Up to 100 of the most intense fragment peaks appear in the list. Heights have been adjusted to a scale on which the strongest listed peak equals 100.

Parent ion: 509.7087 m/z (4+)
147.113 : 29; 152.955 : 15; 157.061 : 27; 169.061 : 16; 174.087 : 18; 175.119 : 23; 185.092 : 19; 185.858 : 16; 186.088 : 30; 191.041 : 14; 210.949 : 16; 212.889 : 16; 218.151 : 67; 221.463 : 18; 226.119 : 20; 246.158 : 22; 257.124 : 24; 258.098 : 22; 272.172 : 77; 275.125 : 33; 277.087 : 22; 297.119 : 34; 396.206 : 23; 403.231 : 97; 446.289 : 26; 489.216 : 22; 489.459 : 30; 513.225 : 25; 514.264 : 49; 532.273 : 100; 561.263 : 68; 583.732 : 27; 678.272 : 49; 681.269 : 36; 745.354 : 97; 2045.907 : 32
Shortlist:
- M[+15.9949]EKDSAM[+15.9949]DKADTC[+45.9877]EGQAK (very likely, 90%)
Calculated mass: 2034.8003 Da; Bond coverage: 7 of 17; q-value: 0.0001; Protein match: Tropomyosin-1 isoform X1 (LOC103507752, A0A1S4EA30); Taxon: Diaphorina citri; Precursor neutral mass: 2034.806 Da
What each peak is: y1 = 147.11, y2 = 218.15, int. GQA = 257.12, b2 = 277.09, y4 = 403.23, y5-H2O = 514.26, y5 = 532.27, b6 = 678.27, y6 = 681.27

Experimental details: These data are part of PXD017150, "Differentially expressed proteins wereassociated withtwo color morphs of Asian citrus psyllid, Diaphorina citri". The sample was prepared from Diaphorina citri. Digestion: trypsin. Note that the instrument was Q Exactive.